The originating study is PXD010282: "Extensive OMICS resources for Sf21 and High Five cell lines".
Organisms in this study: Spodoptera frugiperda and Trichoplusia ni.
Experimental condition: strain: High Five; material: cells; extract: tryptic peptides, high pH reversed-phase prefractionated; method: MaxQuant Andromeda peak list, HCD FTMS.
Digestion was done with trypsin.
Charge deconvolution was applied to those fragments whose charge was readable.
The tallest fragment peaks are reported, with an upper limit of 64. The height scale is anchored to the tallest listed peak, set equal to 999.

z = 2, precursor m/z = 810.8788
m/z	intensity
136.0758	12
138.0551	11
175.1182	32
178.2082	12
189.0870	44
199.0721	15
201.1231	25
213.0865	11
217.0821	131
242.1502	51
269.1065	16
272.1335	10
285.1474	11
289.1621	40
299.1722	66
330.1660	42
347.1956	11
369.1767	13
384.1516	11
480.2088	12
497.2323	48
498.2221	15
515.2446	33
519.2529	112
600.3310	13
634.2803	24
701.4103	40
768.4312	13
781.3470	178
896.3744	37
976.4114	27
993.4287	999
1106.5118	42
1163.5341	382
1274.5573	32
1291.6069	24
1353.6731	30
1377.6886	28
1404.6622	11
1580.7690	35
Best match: SELQGLPDFDTENR (prob. 99%)
Modified residues: none | Formula: C68H105N19O27 | Calculated monoisotopic mass: 1619.7427 Da | Mass error: +0.2 ppm | Bonds covered: 11 of 13 | Residues the ladder does not order: S1-E2, T11-E12
Identified fragments:
993.43 y8
1163.53 y10
781.35 y6
217.08 b2
519.25 y4
299.17 internal LQG
242.15 internal LQ
497.23 b5-H2O
189.09 a2
330.17 b3
1106.51 y9
289.16 y2
896.37 y7
515.24 b5
1274.56 y11-NH3
175.12 y1
634.28 y5
498.22 b5-NH3
199.07 b2-H2O
213.09 internal PD
272.13 y2-NH3